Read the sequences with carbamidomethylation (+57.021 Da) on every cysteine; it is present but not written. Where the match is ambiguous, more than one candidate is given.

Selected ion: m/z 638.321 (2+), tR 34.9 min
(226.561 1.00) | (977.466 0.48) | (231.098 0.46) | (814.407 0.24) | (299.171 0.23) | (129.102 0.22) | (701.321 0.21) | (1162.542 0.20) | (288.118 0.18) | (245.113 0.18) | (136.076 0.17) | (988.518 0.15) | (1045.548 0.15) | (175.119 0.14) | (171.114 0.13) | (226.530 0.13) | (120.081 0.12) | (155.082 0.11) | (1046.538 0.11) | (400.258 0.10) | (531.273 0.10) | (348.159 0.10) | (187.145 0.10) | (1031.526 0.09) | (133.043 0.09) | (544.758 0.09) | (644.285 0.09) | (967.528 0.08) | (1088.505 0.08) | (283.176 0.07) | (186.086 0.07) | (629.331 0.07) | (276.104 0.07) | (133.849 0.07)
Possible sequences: {"LGQYIRQEGPD": 0.99}
Calculated monoisotopic mass: 1274.6255 Da
Share of listed intensity explained: 50%
Cleavages seen: 7 of 10
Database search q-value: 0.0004
Organism: Fervidobacterium changbaicum
Neutral mass: 1274.627 Da
Specificity: one end was not made by the enzyme
Assignments:
(226.561 1.00) n/a | (977.466 0.48) y_8 | (231.098 0.46) y_2 | (814.407 0.24) y_7 | (299.171 0.23) b_3 | (129.102 0.22) n/a | (701.321 0.21) y_6 | (1162.542 0.20) y_10 | (288.118 0.18) y_3 | (245.113 0.18) n/a | (136.076 0.17) immonium Y | (988.518 0.15) b_8 | (1045.548 0.15) b_9 | (175.119 0.14) n/a | (171.114 0.13) b_2 | (226.530 0.13) n/a | (120.081 0.12) n/a | (155.082 0.11) internal GP | (1046.538 0.11) n/a | (400.258 0.10) n/a | (531.273 0.10) n/a | (348.159 0.10) n/a | (187.145 0.10) n/a | (1031.526 0.09) n/a | (133.043 0.09) n/a | (544.758 0.09) y_9-NH3^2 | (644.285 0.09) n/a | (967.528 0.08) n/a | (1088.505 0.08) y_9-NH3 | (283.176 0.07) n/a | (186.086 0.07) internal GQ | (629.331 0.07) n/a | (276.104 0.07) n/a | (133.849 0.07) n/a

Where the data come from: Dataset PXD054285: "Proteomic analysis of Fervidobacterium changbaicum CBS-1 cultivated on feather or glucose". The sample derives from Fervidobacterium changbaicum. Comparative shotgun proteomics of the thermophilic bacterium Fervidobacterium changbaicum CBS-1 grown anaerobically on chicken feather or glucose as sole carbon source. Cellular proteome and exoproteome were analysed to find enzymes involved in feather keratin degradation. Sample conditions: strain: CBS-1; genome: CP026721. Proteins were digested with trypsin. What were the spectra measured on? Orbitrap Exploris 480.